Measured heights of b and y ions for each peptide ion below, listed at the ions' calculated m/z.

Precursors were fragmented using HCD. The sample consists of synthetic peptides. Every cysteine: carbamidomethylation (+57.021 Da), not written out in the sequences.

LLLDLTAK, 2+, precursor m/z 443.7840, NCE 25
147.113(7) = y1
218.150(20) = y2
227.175(247) = b2
319.198(26) = y3
330.700(10) = y6^2+
340.259(8) = b3
387.242(15) = y7^2+
432.282(61) = y4
455.286(7) = b4
547.309(138) = y5
660.393(999) = y6
773.477(211) = y7

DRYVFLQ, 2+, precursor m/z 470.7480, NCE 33
147.076(999) = y1
260.160(176) = y2
267.637(4) = b4^2+
272.135(60) = b2
341.171(4) = b5^2+
435.199(65) = b3
534.267(337) = b4
681.336(825) = b5
794.420(351) = b6

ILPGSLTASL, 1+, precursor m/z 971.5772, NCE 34
132.102(11) = y1
219.134(105) = y2
227.175(110) = b2
290.171(31) = y3
324.228(7) = b3
391.219(52) = y4
468.282(225) = b5
504.303(34) = y5
581.366(54) = b6
591.335(14) = y6
648.356(9) = y7
682.413(28) = b7
745.409(999) = y8
753.451(31) = b8
840.483(25) = b9
858.493(54) = y9

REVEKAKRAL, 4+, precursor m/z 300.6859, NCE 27
279.690(98) = y5^2+
286.151(999) = b2
343.737(200) = y6^2+
356.881(109) = b9^3+
359.240(143) = y3
385.219(210) = b3
408.259(169) = y7^2+
487.335(274) = y4
514.262(111) = b4
558.372(684) = y5

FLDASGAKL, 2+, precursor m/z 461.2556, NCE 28
132.102(21) = y1
260.197(152) = y2
261.160(227) = b2
331.234(28) = y3
376.187(113) = b3
387.721(16) = y8^2+
388.255(65) = y4
395.708(2) = b8^2+
447.224(9) = b4
475.287(146) = y5
534.256(2) = b5
546.325(178) = y6
591.277(4) = b6
661.352(999) = y7
774.436(196) = y8
790.409(2) = b8

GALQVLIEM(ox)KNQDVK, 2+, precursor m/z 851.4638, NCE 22
147.113(204) = y1
242.150(193) = b3
246.181(999) = y2
361.208(184) = y3
370.208(231) = b4
469.277(363) = b5
489.267(61) = y4
582.361(407) = b6
603.310(198) = y5
666.863(54) = y11^2+
671.363(55) = b12^2+
695.445(333) = b7
728.877(340) = b13^2+
730.893(165) = y12^2+
731.405(80) = y6
778.411(283) = b14^2+
787.435(227) = y13^2+
824.488(172) = b8
878.440(290) = y7
971.523(84) = b9
1007.483(525) = y8
1120.567(471) = y9
1233.651(493) = y10
1332.719(93) = y11
1456.746(482) = b13
1555.815(66) = b14

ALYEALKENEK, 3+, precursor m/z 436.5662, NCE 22
147.113(6) = y1
185.128(86) = b2
276.155(1) = y2
324.172(2) = y5^2+
348.192(2) = b3
380.714(3) = y6^2+
390.198(3) = y3
416.232(30) = y7^2+
477.234(5) = b4
480.753(48) = y8^2+
519.241(9) = y4
548.271(1) = b5
562.285(999) = y9^2+
618.827(149) = y10^2+
647.336(11) = y5
760.420(7) = y6
831.457(21) = y7
960.500(4) = y8

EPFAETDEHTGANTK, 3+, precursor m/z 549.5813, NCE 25
147.113(14) = y1
227.103(10) = b2
248.160(19) = y2
362.203(8) = y3
364.688(25) = y7^2+
374.171(3) = b3
429.209(106) = y8^2+
433.241(7) = y4
445.208(3) = b4
486.723(110) = y9^2+
490.262(46) = y5
537.247(789) = y10^2+
574.251(3) = b5
591.310(69) = y6
601.768(999) = y11^2+
637.286(886) = y12^2+
710.821(695) = y13^2+
728.369(32) = y7
759.347(9) = y14^2+
790.325(9) = b7
857.411(19) = y8
919.368(3) = b8
972.438(13) = y9
1056.427(3) = b9
1073.486(15) = y10
1202.528(5) = y11

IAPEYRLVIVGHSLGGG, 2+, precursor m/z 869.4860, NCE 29
133.061(14) = y2
185.128(78) = b2
190.082(48) = y3
303.166(31) = y4
390.198(80) = y5
527.257(111) = y6
584.279(332) = y7
664.378(106) = y13^2+
674.890(234) = b12^2+
683.347(211) = y8
718.406(687) = b13^2+
730.388(48) = b6
774.948(163) = b14^2+
777.425(999) = y15^2+
796.431(130) = y9
803.459(269) = b15^2+
812.944(164) = y16^2+
831.970(103) = b16^2+
843.472(22) = b7
895.500(30) = y10
942.541(211) = b8
1055.625(294) = b9
1154.693(419) = b10
1164.685(66) = y12
1211.715(384) = b11
1327.748(51) = y13
1348.774(113) = b12
1553.844(108) = y15

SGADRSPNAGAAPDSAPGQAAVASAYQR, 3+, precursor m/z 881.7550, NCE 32
145.061(4) = b2
175.119(41) = y1
216.098(8) = b3
303.178(31) = y2
331.125(7) = b4
336.159(6) = b7^2+
393.180(19) = b8^2+
428.699(11) = b9^2+
457.210(100) = b10^2+
466.241(58) = y3
487.226(36) = b5
492.728(130) = b11^2+
528.247(61) = b12^2+
537.278(75) = y4
574.258(45) = b6
576.773(7) = b13^2+
609.815(353) = y12^2+
624.310(229) = y5
634.287(9) = b14^2+
645.333(40) = y13^2+
677.803(33) = b15^2+
695.347(430) = y6
713.321(29) = b16^2+
785.354(63) = b8
794.416(312) = y7
794.889(103) = y16^2+
830.408(17) = y17^2+
854.388(15) = b19^2+
856.391(68) = b9
865.453(385) = y8
889.906(35) = b20^2+
894.437(11) = y19^2+
913.412(86) = b10
925.425(15) = b21^2+
936.490(330) = y9
984.449(260) = b11
1010.478(17) = b23^2+
1055.486(795) = b12
1064.548(69) = y10
1121.570(139) = y11
1218.623(999) = y12
1267.566(98) = b14
1289.660(54) = y13
1354.598(51) = b15
1376.692(52) = y14
1425.635(330) = b16
1491.719(26) = y15
1579.710(9) = b18
1588.771(112) = y16

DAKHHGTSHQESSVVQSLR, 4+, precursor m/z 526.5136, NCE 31
175.119(135) = y1
187.071(39) = b2
252.150(32) = y4^2+
288.203(40) = y2
295.146(23) = b5^2+
301.685(87) = y5^2+
315.166(18) = b3
367.172(25) = b10^3+
375.235(434) = y3
410.187(166) = b11^3+
439.197(109) = b12^3+
452.225(21) = b4
468.208(88) = b13^3+
486.226(80) = b9^2+
501.231(41) = b14^3+
503.294(999) = y4
505.590(27) = y14^3+
550.255(86) = b10^2+
551.276(30) = y15^3+
589.284(27) = b5
602.362(522) = y5
614.776(92) = b11^2+
639.661(43) = y17^3+
658.292(113) = b12^2+
701.430(58) = y6
701.808(316) = b13^2+
751.343(375) = b14^2+
788.462(67) = y7
800.877(79) = b15^2+
834.385(30) = b8
875.495(67) = y8
1004.537(30) = y9